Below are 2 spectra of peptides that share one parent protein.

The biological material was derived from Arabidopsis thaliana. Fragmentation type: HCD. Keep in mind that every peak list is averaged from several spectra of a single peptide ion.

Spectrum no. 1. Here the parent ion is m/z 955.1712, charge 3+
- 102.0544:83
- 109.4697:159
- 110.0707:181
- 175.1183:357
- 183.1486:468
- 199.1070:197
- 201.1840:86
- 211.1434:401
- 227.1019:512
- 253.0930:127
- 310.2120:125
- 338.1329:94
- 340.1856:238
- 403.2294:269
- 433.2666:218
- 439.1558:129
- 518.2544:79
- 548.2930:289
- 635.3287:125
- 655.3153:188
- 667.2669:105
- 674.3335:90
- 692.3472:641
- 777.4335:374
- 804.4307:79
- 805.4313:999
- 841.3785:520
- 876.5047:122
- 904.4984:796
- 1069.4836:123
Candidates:
1) [+304.2054]-QDSGLVPIVEPEILLDGEHDIDR [high, 99%]
Fragment assignments: [(175.1183, "y1"), (403.2294, "y3"), (518.2544, "y4"), (655.3153, "y5"), (841.3785, "y7"), (1069.4836, "y9"), (433.2666, "b1"), (548.2930, "b2"), (635.3287, "b3"), (692.3472, "b4"), (805.4313, "b5"), (904.4984, "b6"), (674.3335, "b4-H2O"), (777.4335, "a5"), (876.5047, "a6"), (183.1486, "int PI-CO"), (199.1070, "int EP-CO"), (211.1434, "int PI"), (227.1019, "int EP"), (253.0930, "int HD"), (310.2120, "int LVP"), (340.1856, "int PEI"), (439.1558, "int DGEH"), (102.0544, "E immonium"), (110.0707, "H immonium")]

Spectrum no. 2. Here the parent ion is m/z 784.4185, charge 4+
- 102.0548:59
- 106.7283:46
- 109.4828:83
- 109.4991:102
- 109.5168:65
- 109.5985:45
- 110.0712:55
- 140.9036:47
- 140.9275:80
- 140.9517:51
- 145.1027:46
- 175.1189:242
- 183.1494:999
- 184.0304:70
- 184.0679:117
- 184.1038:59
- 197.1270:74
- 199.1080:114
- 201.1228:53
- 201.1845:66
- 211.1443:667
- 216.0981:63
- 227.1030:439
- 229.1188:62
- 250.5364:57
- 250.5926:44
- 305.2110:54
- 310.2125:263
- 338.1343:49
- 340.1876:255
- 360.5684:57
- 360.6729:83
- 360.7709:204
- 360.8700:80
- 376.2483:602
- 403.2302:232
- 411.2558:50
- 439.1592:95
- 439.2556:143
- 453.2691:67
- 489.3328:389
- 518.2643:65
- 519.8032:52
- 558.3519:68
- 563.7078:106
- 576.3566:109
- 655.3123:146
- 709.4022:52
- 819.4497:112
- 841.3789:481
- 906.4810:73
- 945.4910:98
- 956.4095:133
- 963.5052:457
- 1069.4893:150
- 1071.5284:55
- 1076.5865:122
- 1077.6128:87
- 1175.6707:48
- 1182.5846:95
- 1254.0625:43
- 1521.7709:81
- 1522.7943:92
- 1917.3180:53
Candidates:
1) [+304.2054]-AISQDSGLVPIVEPEILLDGEHDIDR [high, 99%]
Fragment assignments: [(175.1189, "y1"), (403.2302, "y3"), (655.3123, "y5"), (841.3789, "y7"), (956.4095, "y8"), (1069.4893, "y9"), (1182.5846, "y10"), (376.2483, "b1"), (489.3328, "b2"), (819.4497, "b5"), (906.4810, "b6"), (963.5052, "b7"), (1076.5865, "b8"), (558.3519, "b3-H2O"), (945.4910, "b7-H2O"), (183.1494, "int PI-CO"), (197.1270, "int VP"), (199.1080, "int EP-CO"), (201.1228, "int IS"), (211.1443, "int PI"), (216.0981, "int SQ"), (227.1030, "int EP"), (229.1188, "int VE"), (310.2125, "int LVP"), (340.1876, "int PEI"), (439.1592, "int DGEH"), (439.2556, "int PIVE"), (453.2691, "int PEIL"), (102.0548, "E immonium"), (110.0712, "H immonium"), (305.2110, "tag ion")]

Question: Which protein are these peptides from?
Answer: Fructose-bisphosphate aldolase 2, chloroplastic (FBA2, Q944G9).

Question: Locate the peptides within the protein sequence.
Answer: AISQDSGLVPIVEPEILLDGEHDIDR (213-238), QDSGLVPIVEPEILLDGEHDIDR (216-238).

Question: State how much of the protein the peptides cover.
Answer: They account for 26 of the protein's 398 residues (7%).